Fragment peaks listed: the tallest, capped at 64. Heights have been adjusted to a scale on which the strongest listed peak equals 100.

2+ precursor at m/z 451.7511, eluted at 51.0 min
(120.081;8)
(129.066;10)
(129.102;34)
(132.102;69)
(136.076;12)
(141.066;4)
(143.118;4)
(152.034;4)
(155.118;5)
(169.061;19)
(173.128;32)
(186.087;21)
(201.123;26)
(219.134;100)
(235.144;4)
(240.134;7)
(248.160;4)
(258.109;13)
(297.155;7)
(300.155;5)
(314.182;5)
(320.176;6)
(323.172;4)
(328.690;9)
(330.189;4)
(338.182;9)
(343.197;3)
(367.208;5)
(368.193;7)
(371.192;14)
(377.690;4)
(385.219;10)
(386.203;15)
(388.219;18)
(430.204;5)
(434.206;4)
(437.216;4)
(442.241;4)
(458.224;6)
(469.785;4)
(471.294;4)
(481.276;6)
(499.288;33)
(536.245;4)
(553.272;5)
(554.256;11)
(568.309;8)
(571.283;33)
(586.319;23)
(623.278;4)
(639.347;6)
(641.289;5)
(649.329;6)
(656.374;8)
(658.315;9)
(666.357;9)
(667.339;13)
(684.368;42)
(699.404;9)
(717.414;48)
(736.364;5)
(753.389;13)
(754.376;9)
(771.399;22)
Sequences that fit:
- GQKAGELSL, confident
Mods: none
Formula: C38H67N11O14
Explained intensity: 64%
Measured neutral mass: 901.488 Da
Peak identities: internal AG at 129.066 | y1 at 132.102 | b2-17 at 169.061 | b2 at 186.087 | y2-18 at 201.123 | y2 at 219.134 | internal AGE at 258.109 | b3-17 at 297.155 | internal GEL at 300.155 | b3 at 314.182 | b4-18 at 367.208 | b4-17 at 368.193 | internal AGEL at 371.192 | b8-17^2+ at 377.690 | b4 at 385.219 | b8^2+ at 386.203 | b5 at 442.241 | b6-18 at 553.272 | b6-17 at 554.256 | b6 at 571.283 | a7 at 656.374 | b7-18 at 666.357 | b7-17 at 667.339 | b7 at 684.368 | y7-18 at 699.404 | y7 at 717.414 | b8-18 at 753.389 | b8-17 at 754.376 | b8 at 771.399

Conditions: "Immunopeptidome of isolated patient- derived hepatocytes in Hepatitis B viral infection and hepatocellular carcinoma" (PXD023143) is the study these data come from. Taxonomy: Homo sapiens. The sample: extract: HLA-I bound peptides (immunoprecipitation). No enzymatic digestion preceded the measurement of these peptides. The peptide ions were fragmented by HCD; the mass spectrometer was Orbitrap Fusion Lumos.